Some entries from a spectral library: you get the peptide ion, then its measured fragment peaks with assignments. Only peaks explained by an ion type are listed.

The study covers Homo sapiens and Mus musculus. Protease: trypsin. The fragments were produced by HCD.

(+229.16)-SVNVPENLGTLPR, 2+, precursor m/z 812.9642
#1 112.087, 2.4 immonium R-NH3
#2 158.092, 3.3 y1-NH3
#3 175.119, 13.6 y1
#4 199.107, 2.5 int PE-CO
#5 227.102, 6.3 int PE
#6 228.134, 2.4 int NL
#7 230.170, 63.6 tag ion
#8 255.145, 34.4 y2-NH3
#9 272.171, 23.2 y2
#10 289.207, 16.0 a1
#11 317.202, 51.3 b1
#12 341.146, 22.6 int PEN
#13 368.228, 5.1 y3-NH3
#14 369.211, 3.8 int GTLP
#15 385.255, 8.0 y3
#16 388.276, 19.1 a2
#17 398.262, 3.5 b2-H2O
#18 416.271, 26.3 b2
#19 454.230, 8.8 int PENL
#20 468.295, 2.4 y4-H2O
#21 486.307, 4.4 y4
#22 502.320, 11.8 a3
#23 511.252, 4.7 int PENLG
#24 530.313, 100.0 b3
#25 543.324, 10.1 y5
#26 601.386, 43.4 a4
#27 612.298, 3.3 int PENLGT
#28 629.382, 75.9 b4
#29 656.409, 5.8 y6
#30 753.430, 4.7 y7-NH3
#31 770.452, 18.9 y7
#32 803.962, 9.1 parent-H2O²⁺
#33 804.449, 13.2 parent-NH3²⁺
#34 827.483, 3.1 a6
#35 855.474, 11.6 b6
#36 899.490, 2.3 y8
#37 941.528, 3.1 a7
#38 969.518, 17.4 b7
#39 979.522, 4.6 y9-NH3
#40 996.544, 83.6 y9
#41 1082.604, 6.0 b8
#42 1095.612, 14.6 y10
#43 1139.621, 5.2 b9
#44 1192.627, 4.1 y11-NH3
#45 1209.654, 28.0 y11
#46 1222.669, 4.3 b10-H2O
#47 1240.671, 7.6 b10
#48 1308.723, 16.0 y12
#49 1353.758, 3.6 b11
Match confidence: high

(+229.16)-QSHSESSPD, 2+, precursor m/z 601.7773
#1 110.071, 5.3 immonium H
#2 185.091, 6.3 int SP
#3 230.171, 7.3 tag ion
#4 231.097, 100.0 y2
#5 318.129, 7.7 y3
#6 326.174, 16.4 b4-H2O²⁺
#7 335.179, 26.7 b4²⁺
#8 358.231, 6.6 b1
#9 390.694, 25.3 b5-H2O²⁺
#10 399.700, 31.2 b5²⁺
#11 434.210, 32.6 b6-H2O²⁺
#12 443.217, 14.2 b6²⁺
#13 445.262, 16.1 b2
#14 477.728, 11.6 b7-H2O²⁺
#15 486.727, 5.8 b7²⁺
#16 554.319, 6.7 a3
#17 582.320, 21.4 b3
#18 669.354, 9.6 b4
#19 770.393, 5.1 a5
#20 798.392, 19.1 b5
#21 867.418, 6.5 b6-H2O
#22 885.422, 13.5 b6
#23 944.461, 12.1 a7
#24 954.446, 9.2 b7-H2O
#25 972.459, 9.1 b7
Match confidence: high

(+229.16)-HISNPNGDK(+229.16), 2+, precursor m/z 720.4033
#1 110.071, 1.5 immonium H
#2 212.103, 1.4 int NP
#3 230.170, 100.0 tag ion
#4 339.234, 25.9 a1
#5 367.229, 73.5 b1
#6 376.276, 46.6 y1
#7 384.150, 3.1 int PNGD
#8 452.318, 6.5 a2
#9 480.313, 25.0 b2
#10 491.303, 3.0 y2
#11 539.350, 1.5 a3
#12 548.324, 11.7 y3
#13 567.346, 12.4 b3
#14 645.341, 2.4 y4-NH3
#15 653.394, 5.6 a4
#16 662.366, 6.1 y4
#17 681.388, 24.7 b4
#18 711.401, 1.9 parent-H2O²⁺
#19 711.891, 5.6 parent-NH3²⁺
#20 741.409, 3.1 y5-H2O
#21 742.397, 2.7 y5-NH3
#22 759.419, 48.0 y5
#23 778.442, 2.5 b5
#24 856.432, 3.2 y6-NH3
#25 864.491, 1.1 a6
#26 873.461, 9.2 y6
#27 892.485, 1.9 b6
#28 942.480, 1.8 y7-H2O
#29 943.469, 3.5 y7-NH3
#30 949.500, 1.4 b7
#31 960.493, 21.1 y7
#32 1055.572, 1.1 y8-H2O
#33 1056.546, 1.8 y8-NH3
#34 1064.528, 6.2 b8
#35 1073.577, 10.6 y8
Match confidence: high

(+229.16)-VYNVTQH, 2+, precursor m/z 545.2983
#1 110.071, 36.4 immonium H
#2 136.076, 2.0 immonium Y
#3 156.077, 100.0 y1
#4 230.114, 2.4 int TQ
#5 230.170, 21.3 tag ion
#6 266.125, 10.9 y2-H2O
#7 267.109, 26.7 y2-NH3
#8 278.114, 4.2 int YN
#9 284.136, 3.3 y2
#10 301.244, 13.8 a1
#11 329.239, 31.9 b1
#12 368.157, 1.5 y3-NH3
#13 377.182, 1.5 int YNV
#14 385.183, 4.8 y3
#15 464.308, 3.4 a2
#16 492.302, 26.9 b2
#17 536.293, 1.1 parent-H2O²⁺
#18 536.786, 4.1 parent-NH3²⁺
#19 578.350, 8.4 a3
#20 606.345, 89.6 b3
#21 677.419, 21.0 a4
#22 705.414, 41.2 b4
#23 778.466, 4.3 a5
#24 788.450, 17.4 b5-H2O
#25 806.461, 25.6 b5
#26 906.524, 5.1 a6
#27 916.508, 4.4 b6-H2O
#28 934.518, 9.1 b6
Match confidence: high